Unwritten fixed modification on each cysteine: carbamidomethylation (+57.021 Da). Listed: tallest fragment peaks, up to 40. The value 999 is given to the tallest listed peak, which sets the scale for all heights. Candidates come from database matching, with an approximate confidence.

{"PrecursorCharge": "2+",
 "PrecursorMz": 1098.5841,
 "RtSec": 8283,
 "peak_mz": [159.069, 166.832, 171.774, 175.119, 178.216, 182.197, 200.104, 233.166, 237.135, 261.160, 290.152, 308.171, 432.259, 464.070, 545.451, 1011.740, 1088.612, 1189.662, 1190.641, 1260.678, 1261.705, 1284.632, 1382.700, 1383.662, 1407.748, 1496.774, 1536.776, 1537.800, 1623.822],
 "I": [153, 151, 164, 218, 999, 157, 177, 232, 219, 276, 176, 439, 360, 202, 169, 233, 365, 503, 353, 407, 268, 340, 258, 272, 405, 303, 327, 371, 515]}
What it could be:
* FLAQLSEFATTNQISLGSLR, probability 0.90
Elemental formula: C98H158N26O31
Precursor error: -2.3 ppm
Intensity explained: 42%
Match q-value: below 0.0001
From protein: COMM domain-containing protein 7 (COMMD7, Q86VX2)
Residues: 50-69
Residues whose order the peaks leave open: F1-L2, A3-L5, T11-L16, G17-L19
What each peak is: 175.12: y1 | 200.10: internal AQ | 233.17: a2 | 261.16: b2 | 432.26: y4 | 1088.61: y10 | 1189.66: y11 | 1260.68: y12 | 1407.75: y13 | 1536.78: y14 | 1623.82: y15

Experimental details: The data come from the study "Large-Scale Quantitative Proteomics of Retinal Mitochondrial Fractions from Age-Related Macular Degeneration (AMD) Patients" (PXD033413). The biological source of the sample is Homo sapiens. The sample: material: retinal pigment epithelium, organelle-enriched fraction; clinical group: early AMD (Minnesota Grading System stage 2). Digestion protease: trypsin. Measured on Orbitrap Fusion Lumos.